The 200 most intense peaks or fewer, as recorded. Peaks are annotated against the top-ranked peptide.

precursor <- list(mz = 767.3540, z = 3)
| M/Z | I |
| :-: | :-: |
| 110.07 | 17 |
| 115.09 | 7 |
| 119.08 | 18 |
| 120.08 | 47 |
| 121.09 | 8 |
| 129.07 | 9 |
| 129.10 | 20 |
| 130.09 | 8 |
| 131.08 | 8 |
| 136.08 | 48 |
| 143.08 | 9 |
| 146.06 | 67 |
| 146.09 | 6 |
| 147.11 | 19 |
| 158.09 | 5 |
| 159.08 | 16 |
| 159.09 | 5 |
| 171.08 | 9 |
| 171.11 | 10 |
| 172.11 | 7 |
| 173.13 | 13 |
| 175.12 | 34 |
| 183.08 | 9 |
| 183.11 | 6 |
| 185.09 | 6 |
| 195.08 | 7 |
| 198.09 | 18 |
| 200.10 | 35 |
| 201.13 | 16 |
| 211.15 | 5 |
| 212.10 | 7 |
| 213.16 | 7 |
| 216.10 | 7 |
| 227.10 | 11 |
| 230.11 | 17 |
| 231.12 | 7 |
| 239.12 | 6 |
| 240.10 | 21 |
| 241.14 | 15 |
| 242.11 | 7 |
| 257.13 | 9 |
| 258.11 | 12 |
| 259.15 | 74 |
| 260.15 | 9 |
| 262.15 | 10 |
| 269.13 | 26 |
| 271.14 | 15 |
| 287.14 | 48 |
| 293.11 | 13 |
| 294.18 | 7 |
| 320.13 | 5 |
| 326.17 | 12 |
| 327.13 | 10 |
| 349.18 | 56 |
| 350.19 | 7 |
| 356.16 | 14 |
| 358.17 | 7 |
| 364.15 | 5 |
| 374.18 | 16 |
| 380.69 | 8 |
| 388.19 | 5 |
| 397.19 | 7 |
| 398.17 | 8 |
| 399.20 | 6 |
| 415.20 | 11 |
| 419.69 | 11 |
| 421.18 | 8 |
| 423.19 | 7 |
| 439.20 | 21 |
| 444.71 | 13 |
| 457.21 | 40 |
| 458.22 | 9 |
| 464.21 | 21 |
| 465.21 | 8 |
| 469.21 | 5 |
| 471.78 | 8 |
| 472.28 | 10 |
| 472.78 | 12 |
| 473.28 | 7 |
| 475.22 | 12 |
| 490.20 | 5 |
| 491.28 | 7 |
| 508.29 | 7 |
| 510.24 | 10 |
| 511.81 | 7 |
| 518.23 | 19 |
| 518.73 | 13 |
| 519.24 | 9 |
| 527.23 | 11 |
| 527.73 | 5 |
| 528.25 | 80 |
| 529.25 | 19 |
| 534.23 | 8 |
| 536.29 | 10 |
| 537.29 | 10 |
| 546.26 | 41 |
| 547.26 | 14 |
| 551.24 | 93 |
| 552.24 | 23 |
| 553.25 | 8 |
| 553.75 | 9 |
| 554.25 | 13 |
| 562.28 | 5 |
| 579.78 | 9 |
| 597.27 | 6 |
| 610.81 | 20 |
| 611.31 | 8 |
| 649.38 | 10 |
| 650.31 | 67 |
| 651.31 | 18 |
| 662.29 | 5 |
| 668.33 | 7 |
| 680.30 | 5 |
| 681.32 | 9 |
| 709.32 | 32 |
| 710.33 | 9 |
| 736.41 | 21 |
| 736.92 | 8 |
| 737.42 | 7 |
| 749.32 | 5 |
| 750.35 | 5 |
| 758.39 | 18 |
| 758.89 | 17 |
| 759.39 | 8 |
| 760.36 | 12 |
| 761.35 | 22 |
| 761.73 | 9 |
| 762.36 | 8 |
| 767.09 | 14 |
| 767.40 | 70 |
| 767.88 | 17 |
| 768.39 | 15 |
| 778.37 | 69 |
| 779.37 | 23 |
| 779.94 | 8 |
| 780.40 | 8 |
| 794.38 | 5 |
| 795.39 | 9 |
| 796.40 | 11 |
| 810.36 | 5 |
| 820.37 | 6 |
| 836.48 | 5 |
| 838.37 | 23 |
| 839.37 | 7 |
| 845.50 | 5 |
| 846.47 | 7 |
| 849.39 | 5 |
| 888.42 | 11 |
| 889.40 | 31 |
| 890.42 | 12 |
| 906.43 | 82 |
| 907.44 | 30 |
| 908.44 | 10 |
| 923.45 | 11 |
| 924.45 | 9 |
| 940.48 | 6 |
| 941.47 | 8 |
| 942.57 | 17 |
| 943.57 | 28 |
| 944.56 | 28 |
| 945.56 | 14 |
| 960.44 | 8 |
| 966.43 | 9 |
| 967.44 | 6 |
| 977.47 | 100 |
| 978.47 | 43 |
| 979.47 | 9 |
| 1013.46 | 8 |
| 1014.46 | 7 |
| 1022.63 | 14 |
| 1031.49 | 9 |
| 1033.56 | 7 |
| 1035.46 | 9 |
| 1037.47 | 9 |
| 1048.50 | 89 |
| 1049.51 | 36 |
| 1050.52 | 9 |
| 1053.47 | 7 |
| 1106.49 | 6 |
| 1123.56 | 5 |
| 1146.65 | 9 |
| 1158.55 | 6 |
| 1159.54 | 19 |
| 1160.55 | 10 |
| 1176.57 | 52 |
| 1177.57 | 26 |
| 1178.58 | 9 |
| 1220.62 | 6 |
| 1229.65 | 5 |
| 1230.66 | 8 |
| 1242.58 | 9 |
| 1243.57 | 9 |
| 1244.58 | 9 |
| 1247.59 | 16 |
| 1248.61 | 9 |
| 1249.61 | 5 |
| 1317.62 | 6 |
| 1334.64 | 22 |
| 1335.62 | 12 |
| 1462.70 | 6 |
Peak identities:
115.09: AA-CO internal
131.08: SA-CO internal
136.08: immonium Y
143.08: AA internal
146.06: a1
158.09: y1-NH3
159.08: SA internal
172.11: AQ-CO internal
173.13: LS-CO internal
175.12: y1
183.11: LS-H2O internal
198.09: QS-H2O internal
200.10: AQ internal
201.13: LS internal
216.10: QS internal
230.11: EQ-CO internal
231.12: EQ-CO internal iso1
240.10: EQ-H2O internal
257.13: QQ internal
258.11: EQ internal
259.15: a2
260.15: a2 iso1
262.15: y2
269.13: b2-H2O
271.14: AQA internal
287.14: b2
293.11: YE internal
349.18: y3
350.19: y3 iso1
356.16: b3-H2O
358.17: SAQA internal
364.15: AYE internal
374.18: b3
380.69: y7-H2O++
399.20: QAAQ internal
421.18: YEQ internal
444.71: y8-H2O++
457.21: b4-H2O
458.22: b4-H2O iso1
464.21: y4
475.22: b4
528.25: b5-H2O
529.25: b5-H2O iso1
546.26: b5
547.26: b5 iso1
551.24: y5
579.78: y11-H2O++
650.31: y6
651.31: y6 iso1
709.32: b6
710.33: b6 iso1
760.36: y7-H2O
761.35: prec-H2O+++
778.37: y7
779.37: y7 iso1
820.37: b7-H2O
838.37: b7
839.37: b7 iso1
888.42: y8-H2O
889.40: y8-NH3
906.43: y8
907.44: y8 iso1
908.44: y8 iso2
960.44: y9-NH3
966.43: b8
967.44: b8 iso1
977.47: y9
978.47: y9 iso1
979.47: y9 iso2
1031.49: y10-NH3
1048.50: y10
1049.51: y10 iso1
1050.52: y10 iso2
1053.47: b9
1106.49: b10-H2O
1158.55: y11-H2O
1159.54: y11-NH3
1160.55: y11-NH3 iso1
1176.57: y11
1177.57: y11 iso1
1178.58: y11 iso2
1247.59: y12
1317.62: y13-NH3
1334.64: y13
1462.70: y14
Proposed sequence: [Acetyl]-MLSTAYEQSAQAAQQVSDSSR (75%)
Observed mass: 2299.040 Da

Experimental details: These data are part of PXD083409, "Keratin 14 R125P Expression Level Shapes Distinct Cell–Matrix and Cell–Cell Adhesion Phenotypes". The analysed material came from Homo sapiens. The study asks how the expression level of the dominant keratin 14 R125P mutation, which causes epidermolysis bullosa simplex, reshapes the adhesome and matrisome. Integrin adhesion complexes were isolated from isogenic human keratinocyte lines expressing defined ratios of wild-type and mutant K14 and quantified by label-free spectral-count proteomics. Sample details: material: integrin adhesion complexes from keratinocytes; time: 72 h culture; extract: DTBP-crosslinked integrin adhesion complex isolation, in-gel trypsin digestion. Proteolysis was carried out with trypsin. Source instrument: Q Exactive HF.